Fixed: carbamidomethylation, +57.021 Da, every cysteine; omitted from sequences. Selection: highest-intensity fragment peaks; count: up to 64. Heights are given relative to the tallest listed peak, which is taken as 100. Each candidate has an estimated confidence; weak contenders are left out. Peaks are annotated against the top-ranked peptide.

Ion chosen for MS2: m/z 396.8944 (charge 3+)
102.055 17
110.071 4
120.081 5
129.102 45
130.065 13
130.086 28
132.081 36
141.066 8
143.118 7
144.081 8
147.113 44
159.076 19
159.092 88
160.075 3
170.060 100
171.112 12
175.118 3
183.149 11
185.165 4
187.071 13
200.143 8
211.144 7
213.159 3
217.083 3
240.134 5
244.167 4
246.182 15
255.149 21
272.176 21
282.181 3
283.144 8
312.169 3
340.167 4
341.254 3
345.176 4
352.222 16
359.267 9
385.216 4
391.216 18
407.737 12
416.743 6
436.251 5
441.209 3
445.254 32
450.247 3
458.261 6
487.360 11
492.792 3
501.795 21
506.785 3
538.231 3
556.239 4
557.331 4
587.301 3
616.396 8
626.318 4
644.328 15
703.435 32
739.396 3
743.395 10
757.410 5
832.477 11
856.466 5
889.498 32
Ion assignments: 147.11 y1+ +K; 246.18 y2+ +V; 359.27 y3+ +L; 487.36 y4+ +K; 703.44 y6+ +SE; 352.22 y6++; 832.48 y7+ +E; 416.74 y7++; 889.50 y8+ +G; 445.25 y8++; 501.80 y9++ +L; 129.10 y1-H2O+; 130.09 y1-NH3+; 341.25 y3-H2O+; 407.74 y7-H2O++; 436.25 y8-H2O++; 492.79 y9-H2O++; 272.18 a2+; 391.22 precursor-NH3+++; 143.12 internal LG-CO; 159.08 internal GE-CO; 171.11 internal LG; 185.17 internal LV-CO; 187.07 internal GE; 213.16 internal LV; 217.08 internal ES; 345.18 internal SEK; 458.26 internal SEKL; 102.06 Imm-E; 159.09 Imm-W
Potential peptides: {"WLGESEKLVK": "90%"}
Modifications: none | Theoretical neutral mass: 1187.6550 Da | Explained intensity: 62% | Backbone bonds with an ion: 8 of 9 | Neutral mass: 1187.661 Da | Residues whose order the peaks leave open: S5-E6

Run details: Biological source: Homo sapiens. Digested with trypsin. The technique used to fragment the peptides was HCD.